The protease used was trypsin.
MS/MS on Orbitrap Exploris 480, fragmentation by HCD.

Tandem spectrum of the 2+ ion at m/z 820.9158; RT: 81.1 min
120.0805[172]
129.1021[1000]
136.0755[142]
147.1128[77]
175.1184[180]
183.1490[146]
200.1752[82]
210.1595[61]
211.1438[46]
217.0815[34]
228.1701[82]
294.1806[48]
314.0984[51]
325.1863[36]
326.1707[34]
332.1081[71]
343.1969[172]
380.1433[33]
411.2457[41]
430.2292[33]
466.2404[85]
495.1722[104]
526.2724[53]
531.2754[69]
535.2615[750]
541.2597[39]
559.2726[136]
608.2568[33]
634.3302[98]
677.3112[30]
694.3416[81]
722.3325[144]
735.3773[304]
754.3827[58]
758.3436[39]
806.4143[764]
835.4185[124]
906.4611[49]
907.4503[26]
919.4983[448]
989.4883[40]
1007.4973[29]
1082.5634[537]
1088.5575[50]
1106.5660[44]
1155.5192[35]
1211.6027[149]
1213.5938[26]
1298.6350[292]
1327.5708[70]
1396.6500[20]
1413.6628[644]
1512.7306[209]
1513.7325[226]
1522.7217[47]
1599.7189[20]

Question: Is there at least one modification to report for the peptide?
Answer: No modifications to list.

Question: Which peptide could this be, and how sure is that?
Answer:
#1 KVDSHQHQKMQFK (confidence 98%)

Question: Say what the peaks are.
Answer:
y(1)-H2O	129.1021
y(11)	1413.6628
y(10)	1298.6350
y(12) M+1	1513.7325
y(12)	1512.7306
imm F	120.0805
b(3)	343.1969
y(9)	1211.6027
a(2)	200.1752
b(2)	228.1701
y(1)	147.1128
b(2)-H2O	210.1595
b(9)	1088.5575
y(2)	294.1806
b(2)-NH3	211.1438
b(3)-H2O	325.1863
b(3)-NH3	326.1707
b(4)	430.2292
y(11)-NH3	1396.6500

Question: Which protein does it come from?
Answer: Proton channel OTOP1 (OTOP1, Q7RTM1), residues 295 to 307.

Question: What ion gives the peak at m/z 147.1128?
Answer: At m/z 147.1128 the ion is y(1), which denotes the last residue (K), charge 1+.